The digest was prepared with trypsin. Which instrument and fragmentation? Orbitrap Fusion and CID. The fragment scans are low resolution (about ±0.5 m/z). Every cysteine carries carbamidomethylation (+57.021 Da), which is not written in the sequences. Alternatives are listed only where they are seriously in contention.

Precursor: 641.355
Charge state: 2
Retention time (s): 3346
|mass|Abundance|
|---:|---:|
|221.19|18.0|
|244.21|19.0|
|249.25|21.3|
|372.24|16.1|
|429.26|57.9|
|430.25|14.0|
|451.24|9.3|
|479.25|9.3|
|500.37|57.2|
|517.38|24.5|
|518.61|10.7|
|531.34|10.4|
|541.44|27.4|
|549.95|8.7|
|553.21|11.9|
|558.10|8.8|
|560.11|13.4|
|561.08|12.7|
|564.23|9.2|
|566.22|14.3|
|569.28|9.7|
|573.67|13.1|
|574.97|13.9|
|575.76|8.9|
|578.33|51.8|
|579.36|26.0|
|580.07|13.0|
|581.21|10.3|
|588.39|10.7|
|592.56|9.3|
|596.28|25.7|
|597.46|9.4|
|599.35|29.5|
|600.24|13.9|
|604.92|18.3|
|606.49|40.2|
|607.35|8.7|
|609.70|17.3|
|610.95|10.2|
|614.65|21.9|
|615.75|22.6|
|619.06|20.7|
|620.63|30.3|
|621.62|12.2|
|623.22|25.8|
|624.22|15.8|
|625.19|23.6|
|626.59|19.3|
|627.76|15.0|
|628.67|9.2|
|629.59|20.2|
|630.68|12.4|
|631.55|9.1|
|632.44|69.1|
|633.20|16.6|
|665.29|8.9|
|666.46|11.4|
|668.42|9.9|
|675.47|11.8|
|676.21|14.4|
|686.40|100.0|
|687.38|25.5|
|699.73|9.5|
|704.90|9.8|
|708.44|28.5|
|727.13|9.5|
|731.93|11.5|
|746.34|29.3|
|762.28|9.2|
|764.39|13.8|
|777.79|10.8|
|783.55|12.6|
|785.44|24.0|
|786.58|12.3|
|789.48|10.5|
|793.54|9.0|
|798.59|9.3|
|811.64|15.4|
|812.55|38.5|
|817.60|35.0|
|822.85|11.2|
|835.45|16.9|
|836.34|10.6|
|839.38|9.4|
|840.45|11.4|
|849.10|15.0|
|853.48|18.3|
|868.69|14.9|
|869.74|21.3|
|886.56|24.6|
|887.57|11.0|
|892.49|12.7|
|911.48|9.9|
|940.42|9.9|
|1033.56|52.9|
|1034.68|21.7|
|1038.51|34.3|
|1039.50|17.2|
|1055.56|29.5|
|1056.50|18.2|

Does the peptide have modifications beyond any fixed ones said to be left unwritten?
No, nothing to report.

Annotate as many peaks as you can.
686.40 [y7+], 632.44 [prec-H2O++], 429.26 [y4+], 500.37 [y5+], 1033.56 [y10+], 578.33 [b5-H2O+], 1038.51 [b10+], 599.35 [y6+], 579.36 [b5-H2O+ isotope], 596.28 [b5+], 687.38 [y7+ isotope], 886.56 [y9+], 785.44 [y8+], 1034.68 [y10+ isotope], 244.21 [y2+], 853.48 [b8+], 221.19 [a2+], 1039.50 [b10+ isotope], 835.45 [b8-H2O+], 372.24 [y3+], 430.25 [y4+ isotope], 600.24 [y6+ isotope], 764.39 [b7-H2O+], 892.49 [b9-H2O+], 786.58 [y8+ isotope], 887.57 [y9+ isotope], 836.34 [b8-H2O+ isotope], 668.42 [y7-H2O+], 597.46 [b5+ isotope], 479.25 [b4-H2O+], 665.29 [b6-H2O+]

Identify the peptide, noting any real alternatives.
TFFTVSVAGQPK
Estimated confidence: secure
Other candidates: n/a

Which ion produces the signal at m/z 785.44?
The ion y8+ accounts for m/z 785.44: the last 8 residues (VSVAGQPK), charge 1+.